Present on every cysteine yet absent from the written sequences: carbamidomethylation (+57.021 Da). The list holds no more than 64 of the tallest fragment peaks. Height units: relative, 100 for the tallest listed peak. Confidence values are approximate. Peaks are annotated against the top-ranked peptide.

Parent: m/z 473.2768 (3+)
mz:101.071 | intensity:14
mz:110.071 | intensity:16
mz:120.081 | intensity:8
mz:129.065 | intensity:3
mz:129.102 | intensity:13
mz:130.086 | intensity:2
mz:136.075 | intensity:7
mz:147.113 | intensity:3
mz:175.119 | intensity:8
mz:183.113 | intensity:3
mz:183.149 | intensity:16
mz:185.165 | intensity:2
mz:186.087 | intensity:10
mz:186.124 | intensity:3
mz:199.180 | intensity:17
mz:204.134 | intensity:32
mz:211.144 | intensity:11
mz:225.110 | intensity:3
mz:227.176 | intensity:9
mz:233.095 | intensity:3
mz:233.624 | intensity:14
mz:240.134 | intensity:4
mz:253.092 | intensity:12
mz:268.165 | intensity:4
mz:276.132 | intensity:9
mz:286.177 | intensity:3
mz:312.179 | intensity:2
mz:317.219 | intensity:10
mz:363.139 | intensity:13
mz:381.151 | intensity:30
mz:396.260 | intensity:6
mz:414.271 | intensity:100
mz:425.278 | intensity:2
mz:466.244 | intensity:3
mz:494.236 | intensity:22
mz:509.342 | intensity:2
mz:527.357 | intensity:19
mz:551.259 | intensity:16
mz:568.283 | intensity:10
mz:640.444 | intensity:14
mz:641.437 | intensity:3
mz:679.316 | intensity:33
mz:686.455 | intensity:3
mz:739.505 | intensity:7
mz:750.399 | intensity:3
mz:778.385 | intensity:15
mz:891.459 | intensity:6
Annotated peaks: 147.11 = y1; 204.13 = y2; 317.22 = y3; 414.27 = y4; 527.36 = y5; 640.44 = y6; 739.51 = y7; 253.09 = b2; 381.15 = b3; 494.24 = b4; 551.26 = b5; 276.13 = b5++; 679.32 = b6; 778.39 = b7; 129.10 = y1-H2O; 130.09 = y1-NH3; 186.12 = y2-H2O; 396.26 = y4-H2O; 363.14 = b3-H2O; 466.24 = a4; 183.15 = int. IP-CO; 186.09 = int. GQ; 199.18 = int. LI-CO; 211.14 = int. IP; 227.18 = int. LI; 268.17 = int. PLG; 101.07 = Imm-Q; 110.07 = Imm-H
Hits:
1. HDQIGQVLIPLGK (0.99)
Mods: none
Chemical formula: C64H108N18O18
Calculated mass: 1416.8089 Da
Intensity explained: 84%
Organism: Caenorhabditis elegans

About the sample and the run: Taxon: Caenorhabditis elegans. Cleavage enzyme: trypsin. These are HCD spectra acquired on Q Exactive HF.